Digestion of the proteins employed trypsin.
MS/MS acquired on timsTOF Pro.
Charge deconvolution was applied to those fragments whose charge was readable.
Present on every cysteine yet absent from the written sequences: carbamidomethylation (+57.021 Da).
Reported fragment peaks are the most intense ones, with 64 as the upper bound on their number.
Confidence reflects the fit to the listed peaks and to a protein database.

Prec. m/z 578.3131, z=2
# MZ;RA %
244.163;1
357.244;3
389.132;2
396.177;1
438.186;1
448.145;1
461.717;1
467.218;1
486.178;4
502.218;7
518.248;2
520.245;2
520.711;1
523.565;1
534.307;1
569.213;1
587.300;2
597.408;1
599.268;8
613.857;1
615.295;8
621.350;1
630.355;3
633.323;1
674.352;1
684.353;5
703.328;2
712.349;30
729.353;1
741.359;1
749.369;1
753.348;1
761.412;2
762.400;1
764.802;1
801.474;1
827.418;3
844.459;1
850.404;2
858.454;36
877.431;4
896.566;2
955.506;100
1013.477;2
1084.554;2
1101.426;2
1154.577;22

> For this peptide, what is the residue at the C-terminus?
K (lysine).

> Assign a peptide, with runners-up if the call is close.
- SLPPMCILPK (very strong, 99%)

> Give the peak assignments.
y2 244.16
y3 357.24
int PPMC 486.18
int PPMCI 599.27
int PMCIL 615.30
y5 630.36
int PPMCIL 712.35
y6 761.41
y7 858.45
y8 955.51

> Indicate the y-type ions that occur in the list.
y2, y3, y5, y6, y7 and y8.